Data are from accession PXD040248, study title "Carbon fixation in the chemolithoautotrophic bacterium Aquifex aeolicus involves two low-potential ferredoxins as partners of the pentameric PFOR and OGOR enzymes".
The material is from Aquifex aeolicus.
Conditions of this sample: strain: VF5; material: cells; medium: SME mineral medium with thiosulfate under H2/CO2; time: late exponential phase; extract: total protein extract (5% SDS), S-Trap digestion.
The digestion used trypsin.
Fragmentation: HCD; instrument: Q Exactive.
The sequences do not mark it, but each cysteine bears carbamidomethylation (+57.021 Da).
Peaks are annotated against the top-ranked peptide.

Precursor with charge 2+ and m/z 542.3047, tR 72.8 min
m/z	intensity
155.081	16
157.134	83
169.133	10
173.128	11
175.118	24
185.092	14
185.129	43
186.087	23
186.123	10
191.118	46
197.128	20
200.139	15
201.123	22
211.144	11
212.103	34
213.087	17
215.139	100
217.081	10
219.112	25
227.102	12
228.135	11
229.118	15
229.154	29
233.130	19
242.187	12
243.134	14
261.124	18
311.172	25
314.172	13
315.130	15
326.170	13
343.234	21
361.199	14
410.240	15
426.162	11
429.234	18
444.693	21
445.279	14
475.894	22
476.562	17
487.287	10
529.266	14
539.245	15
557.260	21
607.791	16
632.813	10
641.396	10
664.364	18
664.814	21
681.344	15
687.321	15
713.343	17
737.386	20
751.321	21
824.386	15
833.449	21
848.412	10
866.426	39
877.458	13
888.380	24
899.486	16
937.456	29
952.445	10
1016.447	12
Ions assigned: a2 at 157.134 | b2 at 185.129 | y2-H2O at 197.128 | y2 at 215.139 | b3 at 314.172 | int. EAN at 315.130 | y3 at 343.234 | y6 at 641.396 | y8 at 899.486
Proposed peptides:
1. ALEEANLKPV [0.98]
Formula: C48H82N12O16
Theoretical neutral mass: 1082.5972 Da
Matched intensity: 25%
Bonds covered: 5 of 9
Species: Aquifex aeolicus
Specificity: one end was not made by the enzyme